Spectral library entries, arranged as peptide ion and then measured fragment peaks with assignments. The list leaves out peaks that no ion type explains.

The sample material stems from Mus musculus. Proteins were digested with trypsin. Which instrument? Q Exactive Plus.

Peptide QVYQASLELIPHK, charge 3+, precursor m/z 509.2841
[381.224,100] <y3>,
[136.076,60] <imm Y>,
[235.119,41] <internal PH>,
[183.113,28] <internal SL-H2O>,
[292.128,20] <internal YQ>,
[284.171,19] <y2>,
[736.431,18] <y6>,
[200.139,15] <a2>,
[363.211,14] <y3-H2O>,
[607.393,14] <y5>,
[494.306,14] <y4>,
[659.313,13] <b6-H2O>,
[501.245,12] <b4-H2O>,
[572.279,11] <b5-H2O>,
[1007.588,11] <y9>,
[110.071,10] <imm H>,
[243.134,10] <internal LE>,
[718.423,8] <y6-H2O>,
[266.162,8] <y2-H2O>,
[173.128,8] <internal SL-CO>,
[207.125,8] <internal PH-CO>,
[215.138,7] <internal LE-CO>,
[901.438,7] <b8-H2O>,
[849.516,7] <y7>,
[129.102,6] <y1-H2O>,
[330.163,6] <internal SLE>,
[147.112,6] <y1>,
[573.270,6] <b5-NH3>,
[391.197,5] <b3>,
[210.123,5] <b2-H2O>,
[228.134,5] <b2>,
[502.234,5] <b4-NH3>,
[519.254,5] <b4>,
[936.545,5] <y8>,
[373.188,5] <b3-H2O>,
[130.086,4] <y1-NH3>,
[425.260,4] <y7++>,
[559.319,4] <y10-H2O++>,
[201.122,4] <internal SL>,
[590.292,4] <b5>,
[359.716,2] <y6-H2O++>,
[363.168,2] <internal YQA>,
[356.217,2] <internal LEL>
Est. probability: 99%

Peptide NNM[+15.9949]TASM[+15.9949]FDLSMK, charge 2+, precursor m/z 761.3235
[120.080,100] <imm F>,
[974.430,99] <y8>,
[129.102,96] <y1-H2O>,
[229.092,76] <b2>,
[365.183,74] <y3>,
[910.422,71] <y8-CH4SO>,
[1082.508,70] <y10-CH4SO>,
[1045.461,67] <y9>,
[1146.505,66] <y10>,
[147.112,59] <y1>,
[212.066,59] <b2-NH3>,
[478.264,58] <y4>,
[981.469,53] <y9-CH4SO>,
[376.127,50] <b3>,
[740.363,28] <y6>,
[593.291,23] <y5>,
[278.151,20] <y2>,
[130.085,19] <y1-NH3>
Est. probability: 99%

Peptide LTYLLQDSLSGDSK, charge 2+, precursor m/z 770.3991
[136.075,100] <imm Y>,
[360.190,53] <b3-H2O>,
[1049.508,51] <y10>,
[129.102,42] <y1-H2O>,
[808.362,36] <y8>,
[936.425,35] <y9>,
[693.337,31] <y7>,
[493.223,31] <y5>,
[378.201,27] <b3>,
[277.153,27] <internal YL>,
[187.143,26] <a2>,
[919.389,26] <y9-NH3>,
[249.159,25] <internal YL-CO>,
[234.144,21] <y2>,
[173.128,21] <internal SL-CO>,
[215.139,19] <b2>,
[197.129,16] <b2-H2O>,
[491.284,12] <b4>,
[147.112,10] <y1>,
[463.289,7] <a4>,
[406.190,7] <y4>,
[606.307,7] <y6>,
[918.417,6] <y9-H2O>,
[265.119,6] <internal TY>,
[201.123,6] <internal SL>,
[459.715,6] <y9-H2O++>
Est. probability: 99%

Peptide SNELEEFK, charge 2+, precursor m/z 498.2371
[129.102,100] <y1-H2O>,
[84.081,42] <imm K-NH3>,
[86.097,34] <imm L/I>,
[147.113,33] <y1>,
[294.180,18] <y2>,
[202.082,16] <b2>,
[552.263,15] <y4>,
[130.086,14] <y1-NH3>,
[120.081,13] <imm F>,
[665.349,11] <y5>,
[185.056,10] <b2-NH3>,
[794.389,9] <y6>,
[534.255,9] <y4-H2O>,
[405.213,8] <y3-H2O>,
[314.097,7] <b3-NH3>,
[102.055,6] <imm E>,
[331.123,5] <b3>,
[101.108,5] <imm K>,
[423.224,4] <y3>
Est. probability: 99%

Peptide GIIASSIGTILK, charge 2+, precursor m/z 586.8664
[86.097,100] <imm L/I>,
[143.118,21] <a2>,
[889.534,21] <y9>,
[818.495,17] <y8>,
[171.113,11] <b2>,
[129.102,11] <y1-H2O>,
[84.081,10] <imm K-NH3>,
[147.112,10] <y1>,
[531.347,8] <y5>,
[284.197,8] <b3>,
[157.133,7] <internal IA-CO>,
[197.128,3] <internal TI-H2O>,
[260.197,3] <y2>,
[185.128,3] <internal IA>,
[130.086,3] <y1-NH3>,
[1002.626,3] <y10>,
[215.138,3] <internal TI>,
[644.422,2] <y6>,
[871.515,2] <y9-H2O>,
[373.278,2] <y3>,
[272.162,2] <internal IAS>,
[731.471,2] <y7>
Est. probability: 99%

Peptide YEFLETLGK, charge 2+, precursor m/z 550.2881
[136.075,100] <imm Y>,
[265.118,63] <a2>,
[807.459,47] <y7>,
[293.112,34] <b2>,
[120.081,28] <imm F>,
[660.391,21] <y6>,
[129.102,21] <y1-H2O>,
[147.113,19] <y1>,
[418.267,16] <y4>,
[547.307,16] <y5>,
[204.134,15] <y2>,
[317.218,13] <y3>,
[130.086,11] <y1-NH3>,
[529.299,7] <y5-H2O>,
[491.252,7] <internal FLET>,
[390.201,6] <internal EFL>,
[936.503,6] <y8>,
[233.164,6] <internal FL-CO>,
[261.159,5] <internal FL>
Est. probability: 99%